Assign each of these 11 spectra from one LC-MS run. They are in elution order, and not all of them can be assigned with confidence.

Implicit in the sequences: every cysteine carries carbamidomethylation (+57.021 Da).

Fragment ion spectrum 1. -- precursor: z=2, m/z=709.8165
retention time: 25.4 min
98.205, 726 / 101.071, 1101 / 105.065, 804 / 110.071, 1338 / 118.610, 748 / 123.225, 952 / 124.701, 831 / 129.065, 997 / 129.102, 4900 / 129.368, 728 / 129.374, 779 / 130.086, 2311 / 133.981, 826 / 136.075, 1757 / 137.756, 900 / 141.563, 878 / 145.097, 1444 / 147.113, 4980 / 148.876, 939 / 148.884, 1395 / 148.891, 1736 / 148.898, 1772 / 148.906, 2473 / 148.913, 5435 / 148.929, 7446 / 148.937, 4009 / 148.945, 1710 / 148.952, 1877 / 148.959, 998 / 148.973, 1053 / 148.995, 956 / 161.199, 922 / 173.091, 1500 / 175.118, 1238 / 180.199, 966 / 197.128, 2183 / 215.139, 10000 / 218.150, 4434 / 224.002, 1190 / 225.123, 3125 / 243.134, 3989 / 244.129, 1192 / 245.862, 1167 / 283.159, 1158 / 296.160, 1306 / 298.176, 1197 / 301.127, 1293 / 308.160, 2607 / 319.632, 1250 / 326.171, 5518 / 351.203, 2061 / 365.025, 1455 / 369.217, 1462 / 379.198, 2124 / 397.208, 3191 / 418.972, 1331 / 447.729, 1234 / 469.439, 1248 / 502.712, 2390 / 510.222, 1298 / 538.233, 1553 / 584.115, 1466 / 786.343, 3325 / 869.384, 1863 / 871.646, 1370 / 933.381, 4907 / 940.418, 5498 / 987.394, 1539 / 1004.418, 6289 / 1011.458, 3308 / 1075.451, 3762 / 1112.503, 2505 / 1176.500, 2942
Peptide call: ELTAAM[Oxidation]M[Dioxidation]QNYAK
Est. probability: 85%
Other possibilities: none
Ion assignments:
101.071  immonium Q
129.102  y(1)-H2O
130.086  y(1)-NH3
136.075  immonium Y
145.097  int. TA-CO
147.113  y(1)
173.091  int. TA
215.139  a(2)
218.150  y(2)
225.123  b(2)-H2O
243.134  b(2)
244.129  int. TAA
326.171  b(3)-H2O
397.208  b(4)-H2O
502.712  y(8)++
538.233  y(9)++
786.343  y(6)
869.384  y(7)-CH4SO
933.381  y(7)
940.418  y(8)-CH4SO
987.394  y(8)-NH3
1004.418  y(8)
1011.458  y(9)-CH4SO
1075.451  y(9)
1112.503  y(10)-CH4SO
1176.500  y(10)

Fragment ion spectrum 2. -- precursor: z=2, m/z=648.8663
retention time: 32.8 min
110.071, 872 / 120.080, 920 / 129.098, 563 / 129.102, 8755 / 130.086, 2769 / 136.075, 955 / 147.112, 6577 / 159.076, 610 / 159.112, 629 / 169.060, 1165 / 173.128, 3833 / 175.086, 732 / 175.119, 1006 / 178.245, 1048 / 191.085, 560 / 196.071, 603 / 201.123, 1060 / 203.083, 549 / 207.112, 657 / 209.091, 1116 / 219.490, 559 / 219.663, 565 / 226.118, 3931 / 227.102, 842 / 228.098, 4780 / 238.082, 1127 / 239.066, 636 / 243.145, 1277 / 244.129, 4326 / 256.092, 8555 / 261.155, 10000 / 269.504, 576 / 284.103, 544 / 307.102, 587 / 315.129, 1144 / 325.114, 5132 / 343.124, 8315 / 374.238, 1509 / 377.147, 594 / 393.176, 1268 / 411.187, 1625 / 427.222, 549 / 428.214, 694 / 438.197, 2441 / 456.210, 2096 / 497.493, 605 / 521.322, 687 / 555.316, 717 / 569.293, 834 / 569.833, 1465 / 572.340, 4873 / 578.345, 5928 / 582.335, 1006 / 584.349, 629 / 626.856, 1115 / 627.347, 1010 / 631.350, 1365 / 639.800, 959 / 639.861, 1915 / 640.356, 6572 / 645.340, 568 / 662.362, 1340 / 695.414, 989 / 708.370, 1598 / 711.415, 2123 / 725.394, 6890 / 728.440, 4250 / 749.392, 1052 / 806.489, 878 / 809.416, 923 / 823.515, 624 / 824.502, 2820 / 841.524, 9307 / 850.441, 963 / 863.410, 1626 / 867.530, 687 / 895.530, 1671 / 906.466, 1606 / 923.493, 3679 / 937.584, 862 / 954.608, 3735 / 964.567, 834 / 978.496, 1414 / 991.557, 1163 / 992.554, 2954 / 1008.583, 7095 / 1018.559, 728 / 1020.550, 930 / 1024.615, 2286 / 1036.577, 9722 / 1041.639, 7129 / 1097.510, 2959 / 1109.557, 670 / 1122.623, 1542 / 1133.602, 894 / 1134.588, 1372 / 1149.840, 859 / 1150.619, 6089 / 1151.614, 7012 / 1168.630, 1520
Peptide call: [Delta:H(2)C(2)]-DNSLLRPTINK
Est. probability: 90%
Other possibilities: none
Ion assignments:
129.102  y(1)-H2O
130.086  y(1)-NH3
147.112  y(1)
173.128  int. SL-CO
201.123  int. SL
228.098  a(2)
238.082  b(2)-H2O
239.066  b(2)-NH3
243.145  y(2)-H2O
244.129  y(2)-NH3
256.092  b(2)
261.155  y(2)
315.129  a(3)
325.114  b(3)-H2O
343.124  b(3)
374.238  y(3)
428.214  a(4)
438.197  b(4)-H2O
456.210  b(4)
521.322  y(9)++
555.316  y(5)-NH3
569.293  b(5)
569.833  y(10)-NH3++
572.340  y(5)
578.345  y(10)++
639.861  precursor-H2O++
640.356  precursor-NH3++
708.370  b(6)-NH3
711.415  y(6)-NH3
725.394  b(6)
728.440  y(6)
823.515  y(7)-H2O
824.502  y(7)-NH3
841.524  y(7)
906.466  b(8)-NH3
923.493  b(8)
937.584  y(8)-NH3
954.608  y(8)
1008.583  a(9)
1018.559  b(9)-H2O
1024.615  y(9)-NH3
1036.577  b(9)
1041.639  y(9)
1122.623  a(10)
1133.602  b(10)-NH3
1150.619  b(10)
1151.614  b(10) 13C

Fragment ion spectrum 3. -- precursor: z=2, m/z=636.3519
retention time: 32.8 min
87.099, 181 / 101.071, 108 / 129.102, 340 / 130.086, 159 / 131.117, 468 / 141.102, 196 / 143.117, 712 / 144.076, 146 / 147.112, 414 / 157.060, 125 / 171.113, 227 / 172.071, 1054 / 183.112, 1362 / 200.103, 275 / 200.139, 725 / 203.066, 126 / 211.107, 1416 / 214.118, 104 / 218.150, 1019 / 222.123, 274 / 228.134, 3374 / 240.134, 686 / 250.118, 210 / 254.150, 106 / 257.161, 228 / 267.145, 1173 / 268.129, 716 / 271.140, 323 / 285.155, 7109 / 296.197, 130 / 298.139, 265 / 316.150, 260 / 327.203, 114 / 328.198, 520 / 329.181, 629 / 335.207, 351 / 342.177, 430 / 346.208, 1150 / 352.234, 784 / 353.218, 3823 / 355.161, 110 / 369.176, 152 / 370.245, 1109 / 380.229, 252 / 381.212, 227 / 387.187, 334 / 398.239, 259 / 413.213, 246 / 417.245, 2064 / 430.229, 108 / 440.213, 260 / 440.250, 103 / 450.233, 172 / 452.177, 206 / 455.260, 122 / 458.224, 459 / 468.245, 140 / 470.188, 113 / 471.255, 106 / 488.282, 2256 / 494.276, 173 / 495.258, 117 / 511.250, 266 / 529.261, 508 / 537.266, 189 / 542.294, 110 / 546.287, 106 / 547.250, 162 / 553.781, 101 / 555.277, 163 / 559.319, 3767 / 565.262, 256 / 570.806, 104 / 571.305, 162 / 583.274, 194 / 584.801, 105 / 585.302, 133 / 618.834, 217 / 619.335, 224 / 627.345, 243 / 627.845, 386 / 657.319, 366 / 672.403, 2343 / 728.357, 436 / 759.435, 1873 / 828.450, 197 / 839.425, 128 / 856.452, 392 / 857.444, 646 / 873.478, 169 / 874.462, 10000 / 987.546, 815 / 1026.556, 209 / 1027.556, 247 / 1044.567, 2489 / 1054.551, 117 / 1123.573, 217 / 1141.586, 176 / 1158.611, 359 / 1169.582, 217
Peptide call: LNGLN[Deamidated]SIAAAQAK
Est. probability: 99%
Other possibilities: none
Ion assignments:
101.071  immonium Q
129.102  y(1)-H2O
130.086  y(1)-NH3
143.117  int. GL-CO
144.076  int. NG-CO
147.112  y(1)
171.113  int. GL
172.071  int. NG
200.103  int. AQ
200.139  a(2)
203.066  int. N[Deamidated]S
211.107  b(2)-NH3
214.118  int. AAA
218.150  y(2)
228.134  b(2)
257.161  a(3)
267.145  b(3)-H2O
268.129  b(3)-NH3
271.140  int. AAQ
285.155  b(3)
298.139  int. LN[Deamidated]S-H2O
316.150  int. LN[Deamidated]S
327.203  int. IAAA
328.198  y(3)-H2O
329.181  y(3)-NH3
342.177  int. AAAQ
346.208  y(3)
370.245  a(4)
381.212  b(4)-NH3
387.187  int. N[Deamidated]SIA
398.239  b(4)
417.245  y(4)
471.255  y(5)-NH3
488.282  y(5)
494.276  y(10)++
495.258  b(5)-H2O
542.294  y(6)-NH3
559.319  y(6)
570.806  y(12)-H2O++
583.274  b(6)-NH3
627.345  precursor-H2O++
672.403  y(7)
759.435  y(8)
856.452  y(9)-H2O
874.462  y(9)
987.546  y(10)
1026.556  y(11)-H2O
1027.556  y(11)-H2O 13C
1044.567  y(11)
1054.551  b(11)
1141.586  y(12)-NH3
1158.611  y(12)

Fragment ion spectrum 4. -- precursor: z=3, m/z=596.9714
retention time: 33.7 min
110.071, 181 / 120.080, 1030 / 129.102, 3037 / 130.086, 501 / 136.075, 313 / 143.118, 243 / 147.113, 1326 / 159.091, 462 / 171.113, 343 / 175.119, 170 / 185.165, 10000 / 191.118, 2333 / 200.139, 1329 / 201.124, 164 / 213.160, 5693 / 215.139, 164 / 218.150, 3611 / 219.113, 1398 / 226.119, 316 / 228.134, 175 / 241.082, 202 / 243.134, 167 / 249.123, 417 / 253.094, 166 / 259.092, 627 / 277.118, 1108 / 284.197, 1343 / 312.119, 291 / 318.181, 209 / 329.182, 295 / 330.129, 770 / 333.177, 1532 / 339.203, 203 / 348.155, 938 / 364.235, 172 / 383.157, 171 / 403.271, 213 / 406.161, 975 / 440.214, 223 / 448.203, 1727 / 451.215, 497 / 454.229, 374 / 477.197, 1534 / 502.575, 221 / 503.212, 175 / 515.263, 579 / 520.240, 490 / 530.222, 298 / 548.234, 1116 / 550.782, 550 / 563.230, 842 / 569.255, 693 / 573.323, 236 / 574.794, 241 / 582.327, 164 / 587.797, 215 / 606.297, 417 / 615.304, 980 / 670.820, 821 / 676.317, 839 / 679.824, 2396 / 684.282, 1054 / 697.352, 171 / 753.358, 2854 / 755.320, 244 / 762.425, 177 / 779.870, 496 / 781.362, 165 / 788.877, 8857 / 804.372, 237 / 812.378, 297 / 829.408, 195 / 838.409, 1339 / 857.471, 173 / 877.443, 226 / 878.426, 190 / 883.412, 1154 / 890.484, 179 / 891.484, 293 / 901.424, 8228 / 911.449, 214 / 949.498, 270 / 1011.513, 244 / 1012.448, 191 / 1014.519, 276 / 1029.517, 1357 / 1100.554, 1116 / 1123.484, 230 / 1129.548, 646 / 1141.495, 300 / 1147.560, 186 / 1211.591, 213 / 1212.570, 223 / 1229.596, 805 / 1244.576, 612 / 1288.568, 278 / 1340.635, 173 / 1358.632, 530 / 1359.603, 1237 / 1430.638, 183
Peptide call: no confident match

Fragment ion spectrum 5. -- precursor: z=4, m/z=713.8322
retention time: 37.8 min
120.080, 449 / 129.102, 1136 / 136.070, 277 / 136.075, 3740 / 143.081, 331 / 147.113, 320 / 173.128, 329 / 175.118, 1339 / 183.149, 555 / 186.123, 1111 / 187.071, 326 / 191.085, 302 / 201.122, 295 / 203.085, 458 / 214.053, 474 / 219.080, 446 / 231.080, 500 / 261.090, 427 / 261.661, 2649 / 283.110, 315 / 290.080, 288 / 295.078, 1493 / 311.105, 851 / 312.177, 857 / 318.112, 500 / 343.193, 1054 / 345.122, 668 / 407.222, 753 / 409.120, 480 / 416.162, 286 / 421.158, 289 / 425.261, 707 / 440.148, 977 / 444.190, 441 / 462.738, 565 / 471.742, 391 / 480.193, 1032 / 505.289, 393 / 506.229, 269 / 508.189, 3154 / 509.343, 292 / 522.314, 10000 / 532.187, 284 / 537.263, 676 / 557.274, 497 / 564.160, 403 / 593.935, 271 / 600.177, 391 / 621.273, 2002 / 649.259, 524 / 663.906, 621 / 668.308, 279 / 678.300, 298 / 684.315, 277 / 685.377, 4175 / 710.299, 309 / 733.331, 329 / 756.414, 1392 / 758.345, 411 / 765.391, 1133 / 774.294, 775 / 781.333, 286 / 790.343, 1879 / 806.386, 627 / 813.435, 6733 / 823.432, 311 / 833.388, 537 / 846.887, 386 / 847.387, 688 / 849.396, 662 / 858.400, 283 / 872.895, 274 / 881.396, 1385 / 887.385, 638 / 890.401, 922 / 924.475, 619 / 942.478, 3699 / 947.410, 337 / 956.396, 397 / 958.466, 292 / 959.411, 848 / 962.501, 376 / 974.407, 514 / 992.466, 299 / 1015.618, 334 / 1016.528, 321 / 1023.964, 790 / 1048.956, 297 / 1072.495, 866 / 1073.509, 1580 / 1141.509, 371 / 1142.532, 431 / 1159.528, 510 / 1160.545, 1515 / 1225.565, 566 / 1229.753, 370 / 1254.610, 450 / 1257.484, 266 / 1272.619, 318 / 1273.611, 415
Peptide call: MM[Dioxidation]NVIGKPIDGM[Oxidation]EDLSMEGAYPIHR
Est. probability: 45%
Other possibilities: M[Dioxidation]MNVIGKPIDGM[Oxidation]EDLSMEGAYPIHR [45%]
Ion assignments, taking the likeliest candidate:
136.075  immonium Y
173.128  int. LS-CO
175.118  y(1)
186.123  int. GK
187.071  int. EG
191.085  int. SM-CO
201.122  int. LS
219.080  int. SM
261.090  int. ME
261.661  y(4)++
295.078  b(2)
312.177  y(2)
318.112  int. MEG
343.193  y(5)++
407.222  y(7)++
409.120  b(3)
425.261  y(3)
462.738  y(8)-H2O++
471.742  y(8)++
480.193  a(4)
505.289  y(4)-NH3
508.189  b(4)
522.314  y(4)
537.263  y(9)++
557.274  b(10)-H2O++
621.273  b(5)
668.308  b(12)++
678.300  b(6)
685.377  y(5)
756.414  y(6)
781.333  b(14)-H2O++
790.343  b(14)++
806.386  b(7)
813.435  y(7)
846.887  b(15)++
847.387  b(15)++ 13C
881.396  b(16)-H2O++
890.401  b(16)++
924.475  y(8)-H2O
942.478  y(8)
947.410  b(17)-NH3++
1016.528  b(9)
1023.964  y(18)++
1048.956  b(19)++
1073.509  y(9)
1142.532  y(10)-H2O
1160.545  y(10)

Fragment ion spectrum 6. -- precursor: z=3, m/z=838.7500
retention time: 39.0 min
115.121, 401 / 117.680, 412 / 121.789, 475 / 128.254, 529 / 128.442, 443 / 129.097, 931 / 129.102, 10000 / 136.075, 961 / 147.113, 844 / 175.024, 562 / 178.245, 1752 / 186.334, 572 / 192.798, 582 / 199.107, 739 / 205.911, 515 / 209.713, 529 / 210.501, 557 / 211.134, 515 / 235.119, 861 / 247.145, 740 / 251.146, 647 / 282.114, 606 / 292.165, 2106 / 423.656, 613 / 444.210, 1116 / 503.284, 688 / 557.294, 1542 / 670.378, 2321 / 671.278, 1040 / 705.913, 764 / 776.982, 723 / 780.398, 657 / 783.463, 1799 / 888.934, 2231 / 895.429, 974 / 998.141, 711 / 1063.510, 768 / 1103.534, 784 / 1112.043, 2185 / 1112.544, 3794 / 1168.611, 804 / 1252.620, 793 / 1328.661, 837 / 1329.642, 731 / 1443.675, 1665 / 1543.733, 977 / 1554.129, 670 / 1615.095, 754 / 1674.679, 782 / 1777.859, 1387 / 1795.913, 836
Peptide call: YKPTFTPHVDCGDNVIIIN[Ammonia-loss]AEK
Est. probability: 70%
Other possibilities: none
Ion assignments:
129.102  y(1)-H2O
136.075  immonium Y
147.113  y(1)
292.165  b(2)
444.210  y(4)
557.294  y(5)
670.378  y(6)
783.463  y(7)
888.934  y(16)++
1063.510  y(19)++
1103.534  y(20)-NH3++
1112.043  y(20)++
1112.544  y(20)++ 13C
1168.611  y(11)
1328.661  y(12)
1443.675  y(13)

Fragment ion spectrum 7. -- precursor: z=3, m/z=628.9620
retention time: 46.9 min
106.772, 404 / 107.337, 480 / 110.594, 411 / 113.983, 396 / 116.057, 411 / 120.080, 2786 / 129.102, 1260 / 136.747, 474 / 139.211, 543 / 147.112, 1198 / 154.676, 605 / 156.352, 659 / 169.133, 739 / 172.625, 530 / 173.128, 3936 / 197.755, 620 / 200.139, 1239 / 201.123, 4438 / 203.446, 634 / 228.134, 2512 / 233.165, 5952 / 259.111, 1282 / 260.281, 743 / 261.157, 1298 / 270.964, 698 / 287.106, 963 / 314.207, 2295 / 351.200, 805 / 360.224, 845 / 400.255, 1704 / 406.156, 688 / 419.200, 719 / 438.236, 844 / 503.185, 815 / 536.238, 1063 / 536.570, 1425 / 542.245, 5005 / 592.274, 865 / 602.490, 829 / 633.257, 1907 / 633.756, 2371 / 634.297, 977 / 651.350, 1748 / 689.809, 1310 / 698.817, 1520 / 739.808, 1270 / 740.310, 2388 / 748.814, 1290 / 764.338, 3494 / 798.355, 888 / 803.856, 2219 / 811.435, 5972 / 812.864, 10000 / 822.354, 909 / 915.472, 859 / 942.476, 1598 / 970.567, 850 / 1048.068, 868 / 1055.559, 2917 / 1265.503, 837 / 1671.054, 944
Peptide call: IFPMESPNIESIEVNK with a calcium ion in place of two protons (+37.947 Da); the site is not settled
Est. probability: 40%
Other possibilities: none
Ion assignments:
120.080  immonium F
129.102  y(1)-H2O
147.112  y(1)
233.165  a(2)
261.157  b(2)
360.224  y(3)
542.245  y(14)+++
634.297  y(11)++
689.809  y(12)-H2O++
698.817  y(12)++
764.338  y(13)++
803.856  y(14)-H2O++
812.864  y(14)++

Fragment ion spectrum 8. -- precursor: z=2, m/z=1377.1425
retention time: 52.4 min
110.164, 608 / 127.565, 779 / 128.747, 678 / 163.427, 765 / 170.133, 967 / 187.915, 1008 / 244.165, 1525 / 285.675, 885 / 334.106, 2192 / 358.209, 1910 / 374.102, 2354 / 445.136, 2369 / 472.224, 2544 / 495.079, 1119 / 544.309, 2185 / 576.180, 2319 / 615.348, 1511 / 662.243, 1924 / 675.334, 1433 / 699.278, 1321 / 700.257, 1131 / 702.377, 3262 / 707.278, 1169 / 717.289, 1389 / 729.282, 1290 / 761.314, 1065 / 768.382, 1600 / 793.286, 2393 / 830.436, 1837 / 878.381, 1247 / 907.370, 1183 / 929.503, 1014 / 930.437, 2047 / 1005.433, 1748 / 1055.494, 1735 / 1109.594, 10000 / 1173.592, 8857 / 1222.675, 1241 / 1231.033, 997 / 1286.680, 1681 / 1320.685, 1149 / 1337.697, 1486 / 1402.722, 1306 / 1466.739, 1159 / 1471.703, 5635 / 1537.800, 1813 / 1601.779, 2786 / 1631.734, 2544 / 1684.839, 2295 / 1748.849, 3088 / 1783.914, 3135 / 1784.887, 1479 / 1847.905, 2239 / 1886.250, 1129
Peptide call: no peptide assigned

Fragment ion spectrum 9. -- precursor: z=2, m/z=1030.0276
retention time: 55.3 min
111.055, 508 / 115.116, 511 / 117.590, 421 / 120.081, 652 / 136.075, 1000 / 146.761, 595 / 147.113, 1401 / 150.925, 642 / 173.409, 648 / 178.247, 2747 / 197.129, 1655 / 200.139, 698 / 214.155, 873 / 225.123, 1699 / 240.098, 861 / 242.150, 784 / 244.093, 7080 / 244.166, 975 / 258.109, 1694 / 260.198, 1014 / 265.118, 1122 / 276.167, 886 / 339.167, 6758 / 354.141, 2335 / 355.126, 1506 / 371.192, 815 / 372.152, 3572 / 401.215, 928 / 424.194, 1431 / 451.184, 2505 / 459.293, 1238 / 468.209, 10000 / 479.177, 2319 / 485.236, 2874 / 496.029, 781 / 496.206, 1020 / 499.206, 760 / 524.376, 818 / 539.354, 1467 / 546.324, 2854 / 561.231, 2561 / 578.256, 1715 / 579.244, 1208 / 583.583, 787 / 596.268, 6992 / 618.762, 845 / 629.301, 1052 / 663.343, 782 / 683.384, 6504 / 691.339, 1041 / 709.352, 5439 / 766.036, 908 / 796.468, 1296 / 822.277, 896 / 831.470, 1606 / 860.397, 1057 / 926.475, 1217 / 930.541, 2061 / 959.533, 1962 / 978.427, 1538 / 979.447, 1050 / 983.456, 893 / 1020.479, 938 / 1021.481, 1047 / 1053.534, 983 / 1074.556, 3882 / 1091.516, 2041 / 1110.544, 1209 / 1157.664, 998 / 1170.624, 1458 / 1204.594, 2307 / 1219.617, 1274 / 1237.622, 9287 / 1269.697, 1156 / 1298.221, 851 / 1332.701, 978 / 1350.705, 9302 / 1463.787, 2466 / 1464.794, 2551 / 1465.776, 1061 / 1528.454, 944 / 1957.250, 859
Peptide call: [Glu->pyro-Glu]-EINEQIIYDYIHSGAAIK
Est. probability: 75%
Other possibilities: none
Ion assignments:
136.075  immonium Y
147.113  y(1)
197.129  a(2)
214.155  int. QI-CO
225.123  b(2)
240.098  int. EQ-H2O
242.150  int. QI
244.093  int. NE
258.109  int. EQ
260.198  y(2)
339.167  b(3)
354.141  int. NEQ-H2O
371.192  int. EQI
372.152  int. NEQ
451.184  b(4)-NH3
459.293  y(5)
468.209  b(4)
485.236  int. INEQ
546.324  y(6)
578.256  b(5)-H2O
579.244  b(5)-NH3
596.268  b(5)
683.384  y(7)
691.339  b(6)-H2O
709.352  b(6)
796.468  y(8)
959.533  y(9)
1074.556  y(10)
1219.617  y(11)-H2O
1237.622  y(11)
1332.701  y(12)-H2O
1350.705  y(12)
1463.787  y(13)
1464.794  y(13) 13C

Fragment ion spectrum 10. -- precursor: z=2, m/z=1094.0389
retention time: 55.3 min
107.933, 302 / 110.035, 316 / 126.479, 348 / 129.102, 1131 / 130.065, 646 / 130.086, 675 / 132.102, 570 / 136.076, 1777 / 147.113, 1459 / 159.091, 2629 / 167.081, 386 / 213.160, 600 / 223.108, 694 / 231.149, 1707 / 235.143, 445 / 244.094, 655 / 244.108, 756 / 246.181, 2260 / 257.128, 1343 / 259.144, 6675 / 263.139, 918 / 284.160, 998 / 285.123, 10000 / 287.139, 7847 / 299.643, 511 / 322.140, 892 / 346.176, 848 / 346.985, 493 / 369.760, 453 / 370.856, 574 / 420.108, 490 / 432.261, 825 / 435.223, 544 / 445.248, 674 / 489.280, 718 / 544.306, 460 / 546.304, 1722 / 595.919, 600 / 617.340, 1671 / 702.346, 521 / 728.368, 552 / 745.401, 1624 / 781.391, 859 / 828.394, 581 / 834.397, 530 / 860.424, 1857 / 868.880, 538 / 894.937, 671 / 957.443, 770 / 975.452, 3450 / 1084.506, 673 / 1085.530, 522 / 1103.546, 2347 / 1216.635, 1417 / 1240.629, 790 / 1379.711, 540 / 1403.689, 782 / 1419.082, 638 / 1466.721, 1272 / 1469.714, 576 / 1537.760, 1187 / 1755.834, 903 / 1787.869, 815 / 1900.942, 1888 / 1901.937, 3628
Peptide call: YVLSYASYIKDDKAGGWVK, carrying an aluminium ion in place of three protons (+23.958 Da) at an undetermined site
Est. probability: 90%
Other possibilities: none
Ion assignments:
129.102  y(1)-H2O
130.086  y(1)-NH3
136.076  immonium Y
147.113  y(1)
159.091  immonium W
235.143  a(2)
246.181  y(2)
263.139  b(2)
322.140  int. SYA
432.261  y(3)
435.223  int. LSYA
445.248  b(4)-H2O
489.280  y(4)
546.304  y(5)
617.340  y(6)
702.346  y(12)++
781.391  y(14)++
1085.530  precursor-NH3++
1240.629  y(11)
1403.689  y(12)

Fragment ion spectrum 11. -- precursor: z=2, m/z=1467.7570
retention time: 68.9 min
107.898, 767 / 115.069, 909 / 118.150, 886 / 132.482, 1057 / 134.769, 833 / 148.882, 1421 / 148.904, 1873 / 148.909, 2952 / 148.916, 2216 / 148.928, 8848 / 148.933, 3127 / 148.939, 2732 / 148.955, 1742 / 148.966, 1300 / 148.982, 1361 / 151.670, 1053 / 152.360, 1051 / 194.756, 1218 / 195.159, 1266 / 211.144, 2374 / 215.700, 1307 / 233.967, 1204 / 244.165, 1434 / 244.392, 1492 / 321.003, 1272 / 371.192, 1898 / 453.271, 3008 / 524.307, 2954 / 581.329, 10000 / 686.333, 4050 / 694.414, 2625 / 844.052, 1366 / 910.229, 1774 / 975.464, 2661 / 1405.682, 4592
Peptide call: [Delta:H(2)C(2)]-ALLEAGLFGYINQLPYAVSTTPDTEPK
Est. probability: 40%
Other possibilities: none
Ion assignments:
211.144  b(2)
244.165  y(2)
371.192  int. LEAG
453.271  b(4)
524.307  b(5)
581.329  b(6)
686.333  y(6)
694.414  b(7)
975.464  y(9)
1405.682  y(13)

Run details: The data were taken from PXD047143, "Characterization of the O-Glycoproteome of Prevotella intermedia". The biological source of the sample is Prevotella intermedia ATCC 25611 = DSM 20706. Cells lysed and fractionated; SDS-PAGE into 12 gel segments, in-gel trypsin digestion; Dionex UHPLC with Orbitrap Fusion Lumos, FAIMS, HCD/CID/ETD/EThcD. Sample conditions: strain: ATCC 25611. The peptides come from proteins digested with trypsin. Instrument: Orbitrap Fusion Lumos.